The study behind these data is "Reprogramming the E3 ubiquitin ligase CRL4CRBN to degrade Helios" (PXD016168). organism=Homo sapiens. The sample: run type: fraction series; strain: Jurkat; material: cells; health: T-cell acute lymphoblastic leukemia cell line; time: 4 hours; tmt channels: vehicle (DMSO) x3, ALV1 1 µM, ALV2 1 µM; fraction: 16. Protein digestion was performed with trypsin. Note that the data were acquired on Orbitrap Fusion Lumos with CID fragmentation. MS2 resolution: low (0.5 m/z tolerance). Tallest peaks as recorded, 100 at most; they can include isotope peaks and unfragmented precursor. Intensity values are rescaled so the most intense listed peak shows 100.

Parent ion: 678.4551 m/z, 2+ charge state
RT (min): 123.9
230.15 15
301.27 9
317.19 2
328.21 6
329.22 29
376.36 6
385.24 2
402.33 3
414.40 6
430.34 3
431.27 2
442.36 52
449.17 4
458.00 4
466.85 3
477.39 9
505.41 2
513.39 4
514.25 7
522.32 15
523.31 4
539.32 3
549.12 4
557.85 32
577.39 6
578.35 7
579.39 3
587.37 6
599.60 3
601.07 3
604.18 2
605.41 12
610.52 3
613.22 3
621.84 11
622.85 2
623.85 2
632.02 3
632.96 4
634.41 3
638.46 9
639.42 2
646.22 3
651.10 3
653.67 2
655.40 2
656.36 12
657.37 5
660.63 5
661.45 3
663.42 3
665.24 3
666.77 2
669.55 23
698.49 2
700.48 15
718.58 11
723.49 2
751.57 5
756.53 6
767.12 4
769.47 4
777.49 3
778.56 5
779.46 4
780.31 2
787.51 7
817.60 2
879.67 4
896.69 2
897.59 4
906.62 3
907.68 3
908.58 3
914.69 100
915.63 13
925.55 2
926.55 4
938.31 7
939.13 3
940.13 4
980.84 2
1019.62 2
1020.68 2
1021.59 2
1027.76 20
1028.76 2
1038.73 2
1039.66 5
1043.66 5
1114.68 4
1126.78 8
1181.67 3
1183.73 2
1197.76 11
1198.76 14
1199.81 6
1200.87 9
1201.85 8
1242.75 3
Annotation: 376.36 [y1] | 477.39 [y2] | 605.41 [y3] | 718.58 [y4] | 817.60 [y5] | 914.69 [y6] | 1027.76 [y7] | 329.22 [b1] | 442.36 [b2] | 539.32 [b3] | 638.46 [b4] | 751.57 [b5] | 879.67 [b6] | 587.37 [y3-18] | 700.48 [y4-18] | 896.69 [y6-18] | 897.59 [y6-17] | 301.27 [a1] | 414.40 [a2] | 610.52 [a4] | 669.55 [prec-18^2] | 639.42 [b4 13C] | 915.63 [y6 13C] | 1028.76 [y7 13C]
Best match: (+229.16)-VIPVLQTK(+229.16)
Probability correct: 99%
Modifications: a TMT 6/10/11-plex tag on the N-terminus and a TMT 6/10/11-plex tag on K8
Molecular formula: C58[13C]8H116N12[15N]2O15
Monoisotopic mass: 1354.8954 Da
Precursor mass error: +0.2 ppm
Bond coverage: 7 of 7
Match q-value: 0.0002
From protein: S100P-binding protein (S100PBP, Q96BU1)
Species: Homo sapiens
Precursor neutral mass: 1354.896 Da
Residues whose order the peaks leave open: none